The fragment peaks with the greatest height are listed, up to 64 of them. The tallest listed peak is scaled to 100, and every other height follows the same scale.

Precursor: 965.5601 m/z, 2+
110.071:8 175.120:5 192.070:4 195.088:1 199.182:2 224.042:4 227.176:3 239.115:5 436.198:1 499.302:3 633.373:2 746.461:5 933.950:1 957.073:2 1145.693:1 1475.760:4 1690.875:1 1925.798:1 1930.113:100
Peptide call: ILEASGLTYTIIRPGGLR (0.60)
Observed mass: 1929.106 Da
Assigned peaks: 1930.113 is prec | 175.120 is y1 | 499.302 is y5 | 227.176 is b2 | 199.182 is a2 | 1145.693 is y10

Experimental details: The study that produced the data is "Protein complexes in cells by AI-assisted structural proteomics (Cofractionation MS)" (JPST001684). Taxon: Bacillus subtilis subsp. subtilis str. 168. Sample conditions: strain: 168. The proteins had been digested by trypsin. For these measurements the instrument was Q Exactive.